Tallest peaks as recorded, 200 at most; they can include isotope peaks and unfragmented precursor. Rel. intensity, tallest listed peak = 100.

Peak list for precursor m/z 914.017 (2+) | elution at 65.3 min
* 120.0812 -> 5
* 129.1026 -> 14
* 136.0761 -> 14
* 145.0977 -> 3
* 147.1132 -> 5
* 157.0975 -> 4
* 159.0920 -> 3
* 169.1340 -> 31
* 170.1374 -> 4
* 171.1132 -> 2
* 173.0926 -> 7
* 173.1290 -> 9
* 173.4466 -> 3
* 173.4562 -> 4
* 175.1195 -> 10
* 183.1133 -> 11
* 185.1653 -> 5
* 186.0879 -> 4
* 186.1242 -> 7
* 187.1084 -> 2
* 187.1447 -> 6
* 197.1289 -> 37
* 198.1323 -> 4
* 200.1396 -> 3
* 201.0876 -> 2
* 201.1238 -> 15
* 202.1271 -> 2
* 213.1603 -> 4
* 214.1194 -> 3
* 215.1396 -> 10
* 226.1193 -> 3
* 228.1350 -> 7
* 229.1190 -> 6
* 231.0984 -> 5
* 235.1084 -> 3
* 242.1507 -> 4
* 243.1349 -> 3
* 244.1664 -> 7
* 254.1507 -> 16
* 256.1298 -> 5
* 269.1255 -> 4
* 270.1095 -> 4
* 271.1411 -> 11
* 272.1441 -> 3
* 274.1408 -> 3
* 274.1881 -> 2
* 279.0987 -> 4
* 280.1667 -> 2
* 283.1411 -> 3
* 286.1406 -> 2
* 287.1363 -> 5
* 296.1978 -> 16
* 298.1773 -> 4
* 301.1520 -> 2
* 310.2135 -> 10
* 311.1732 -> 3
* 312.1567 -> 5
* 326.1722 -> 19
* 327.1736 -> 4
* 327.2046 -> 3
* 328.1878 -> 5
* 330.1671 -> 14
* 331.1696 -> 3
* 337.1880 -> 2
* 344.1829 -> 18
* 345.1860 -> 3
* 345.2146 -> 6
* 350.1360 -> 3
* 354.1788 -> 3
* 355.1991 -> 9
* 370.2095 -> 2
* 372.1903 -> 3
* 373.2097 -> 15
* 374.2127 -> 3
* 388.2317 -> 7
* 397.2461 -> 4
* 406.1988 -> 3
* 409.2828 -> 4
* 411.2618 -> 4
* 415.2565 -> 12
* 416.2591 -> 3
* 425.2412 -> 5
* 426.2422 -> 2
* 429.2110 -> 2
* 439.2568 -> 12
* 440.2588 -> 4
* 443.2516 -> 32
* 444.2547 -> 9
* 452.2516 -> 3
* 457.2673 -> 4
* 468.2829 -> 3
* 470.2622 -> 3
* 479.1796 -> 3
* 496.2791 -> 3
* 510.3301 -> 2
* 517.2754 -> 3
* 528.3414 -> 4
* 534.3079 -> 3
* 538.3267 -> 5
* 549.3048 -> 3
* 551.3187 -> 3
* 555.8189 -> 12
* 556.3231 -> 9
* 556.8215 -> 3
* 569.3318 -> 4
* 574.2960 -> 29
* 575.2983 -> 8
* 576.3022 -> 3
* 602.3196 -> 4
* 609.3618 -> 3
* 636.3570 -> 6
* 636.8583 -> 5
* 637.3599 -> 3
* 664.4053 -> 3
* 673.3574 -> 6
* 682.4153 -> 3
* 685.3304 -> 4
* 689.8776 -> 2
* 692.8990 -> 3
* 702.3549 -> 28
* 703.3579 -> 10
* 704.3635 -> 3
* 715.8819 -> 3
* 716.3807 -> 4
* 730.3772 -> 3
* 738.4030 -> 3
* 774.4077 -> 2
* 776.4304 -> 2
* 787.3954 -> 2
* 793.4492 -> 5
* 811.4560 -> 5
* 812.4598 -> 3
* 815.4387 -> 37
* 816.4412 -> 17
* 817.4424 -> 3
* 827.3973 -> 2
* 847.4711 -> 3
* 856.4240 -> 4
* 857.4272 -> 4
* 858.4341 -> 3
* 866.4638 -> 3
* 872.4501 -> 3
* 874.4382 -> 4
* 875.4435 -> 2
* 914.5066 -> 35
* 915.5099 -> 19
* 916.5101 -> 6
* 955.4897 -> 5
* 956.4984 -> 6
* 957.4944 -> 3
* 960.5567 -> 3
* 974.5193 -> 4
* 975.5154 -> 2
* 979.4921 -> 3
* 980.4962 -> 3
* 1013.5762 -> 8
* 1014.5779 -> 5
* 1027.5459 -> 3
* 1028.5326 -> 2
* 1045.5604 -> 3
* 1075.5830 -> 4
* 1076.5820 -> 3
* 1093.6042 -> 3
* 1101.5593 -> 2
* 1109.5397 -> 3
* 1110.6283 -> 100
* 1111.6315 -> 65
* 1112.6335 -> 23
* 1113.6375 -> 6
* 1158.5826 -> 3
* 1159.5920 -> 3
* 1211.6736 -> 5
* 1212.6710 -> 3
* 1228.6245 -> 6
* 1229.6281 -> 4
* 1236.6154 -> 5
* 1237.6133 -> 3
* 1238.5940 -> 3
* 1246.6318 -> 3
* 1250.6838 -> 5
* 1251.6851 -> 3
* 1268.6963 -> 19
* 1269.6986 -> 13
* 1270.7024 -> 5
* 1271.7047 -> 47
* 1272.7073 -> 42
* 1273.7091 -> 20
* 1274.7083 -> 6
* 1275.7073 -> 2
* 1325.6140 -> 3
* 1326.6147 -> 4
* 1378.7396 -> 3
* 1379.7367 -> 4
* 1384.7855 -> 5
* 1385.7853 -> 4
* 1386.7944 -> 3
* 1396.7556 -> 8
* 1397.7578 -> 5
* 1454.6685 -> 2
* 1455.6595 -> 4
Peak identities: 147.1132 -> y1 +K | 534.3079 -> y4 +QMK | 776.4304 -> y6 +IE | 847.4711 -> y7 +A | 960.5567 -> y8 +L | 1075.5830 -> y9 +D | 1271.7047 -> y11 +PV | 636.3570 -> y11++ | 1384.7855 -> y12 +I | 692.8990 -> y12++ | 215.1396 -> b2 +IT | 344.1829 -> b3 +E | 443.2516 -> b4 +V | 129.1026 -> y1-H2O | 197.1289 -> b2-H2O | 326.1722 -> b3-H2O | 425.2412 -> b4-H2O | 538.3267 -> b5-H2O | 187.1447 -> a2 | 415.2565 -> a4 | 310.2135 -> VIP internal | 312.1567 -> PVD internal | 328.1878 -> VDL internal | 330.1671 -> TEV internal | 409.2828 -> VIPV internal | 439.2568 -> EVIP internal | 496.2791 -> PVDLA internal | 609.3618 -> PVDLAI internal | 198.1323 -> b2-H2O isotope | 327.1736 -> b3-H2O isotope | 331.1696 -> TEV internal isotope | 345.1860 -> b3 isotope | 416.2591 -> a4 isotope | 426.2422 -> b4-H2O isotope | 440.2588 -> EVIP internal isotope | 444.2547 -> b4 isotope | 636.8583 -> y11++ isotope | 637.3599 -> y11++ 2nd isotope | 1076.5820 -> y9 isotope | 1272.7073 -> y11 isotope | 1273.7091 -> y11 2nd isotope | 1274.7083 -> y11 3rd isotope | 1385.7853 -> y12 isotope | 1386.7944 -> y12 2nd isotope
Sequences that fit:
* ITEVIPVDLAIEQMKK, very likely, 90%
Share of listed intensity explained: 28%
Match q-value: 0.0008
Measured neutral mass: 1826.019 Da
Residues the ladder does not order: I1-T2, P6-V7, I11-E12, Q13-K15
Apparently also in the isolation window: VTATPVLEYAGGSVQGTPVVLQGENVR/3 at m/z 914.49, with 175.1195 -> y1 | 201.1238 -> b2 | 274.1881 -> y2 | 373.2097 -> b4 | 388.2317 -> y3 | 470.2622 -> b5 | 517.2754 -> y4 | 569.3318 -> b6 | 574.2960 -> y5 | 682.4153 -> b7 | 702.3549 -> y6 | 811.4560 -> b8 | 815.4387 -> y7 | 914.5066 -> y8 | 974.5193 -> b9 | 1013.5762 -> y9 | 1045.5604 -> b10 | 1110.6283 -> y10 | 1211.6736 -> y11 | 1246.6318 -> b13 | 1268.6963 -> y12 | 1396.7556 -> y13

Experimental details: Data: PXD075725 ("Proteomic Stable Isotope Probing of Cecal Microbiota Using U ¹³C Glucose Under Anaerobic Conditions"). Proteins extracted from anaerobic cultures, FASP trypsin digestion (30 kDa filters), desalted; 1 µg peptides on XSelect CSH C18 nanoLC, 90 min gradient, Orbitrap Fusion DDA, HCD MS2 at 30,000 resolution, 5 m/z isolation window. Experimental condition: organism: mouse cecal microbiota; treatment: 100% U-13C glucose labelling; medium: deoxygenated M9 medium with 0.3 g/L sodium thioglycolate; setting: anaerobic incubation. Digestion was done with trypsin. Spectra were acquired by HCD fragmentation; the instrument was Orbitrap Fusion Lumos.